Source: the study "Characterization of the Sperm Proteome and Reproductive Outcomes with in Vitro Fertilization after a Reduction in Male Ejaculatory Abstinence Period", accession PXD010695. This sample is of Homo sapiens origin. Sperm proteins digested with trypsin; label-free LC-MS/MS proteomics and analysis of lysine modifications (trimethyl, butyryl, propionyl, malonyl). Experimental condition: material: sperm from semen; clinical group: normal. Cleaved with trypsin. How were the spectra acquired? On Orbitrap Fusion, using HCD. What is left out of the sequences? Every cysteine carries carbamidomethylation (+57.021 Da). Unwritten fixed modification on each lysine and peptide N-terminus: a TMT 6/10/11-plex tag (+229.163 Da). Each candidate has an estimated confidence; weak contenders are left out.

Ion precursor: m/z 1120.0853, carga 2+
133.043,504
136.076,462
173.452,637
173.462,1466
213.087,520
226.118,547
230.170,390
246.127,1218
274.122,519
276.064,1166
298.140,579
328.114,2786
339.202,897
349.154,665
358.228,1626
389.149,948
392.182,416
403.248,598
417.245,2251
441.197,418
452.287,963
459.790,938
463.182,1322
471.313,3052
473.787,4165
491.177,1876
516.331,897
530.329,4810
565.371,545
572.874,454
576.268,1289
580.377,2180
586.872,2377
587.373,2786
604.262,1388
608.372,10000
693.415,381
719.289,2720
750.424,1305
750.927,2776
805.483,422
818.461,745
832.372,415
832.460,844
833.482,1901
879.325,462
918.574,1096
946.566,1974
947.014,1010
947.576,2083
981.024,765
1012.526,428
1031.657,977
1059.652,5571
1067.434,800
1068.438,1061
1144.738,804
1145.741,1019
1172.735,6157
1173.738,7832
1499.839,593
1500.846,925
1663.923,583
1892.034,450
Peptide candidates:
1. QLHPQLLLPDDYLDCLG | 0.99
PTMs: only the fixed ones
Chemical formula: C98[13C]4H160N23[15N]O30S
Mass error: +0.1 ppm
Share of listed intensity explained: 69%
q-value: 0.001
Taxon: Homo sapiens
Observed mass: 2238.156 Da
Annotated peaks: y3 349.15, y9 1067.43, b1 358.23, b2 471.31, b3 608.37, b5 833.48, b6 946.57, b7 1059.65, b8 1172.74, b8++ 586.87, b11 1499.84, b11++ 750.42, a3 580.38, a5 805.48, a6 918.57, a7 1031.66, a8 1144.74, int PDD 328.11, int PQL 339.20, int LDC 389.15, int DYL 392.18, int LPDD 441.20, int PQLL 452.29, int PDDY 491.18, int PQLLL 565.37, int PDDYL 604.26, int PDDYLD 719.29, immonium C(cam) 133.04, immonium Y 136.08, whole tag 230.17, b8++ isotope 587.37, b6 isotope 947.58, y9 isotope 1068.44, a8 isotope 1145.74, b8 isotope 1173.74, b11 isotope 1500.85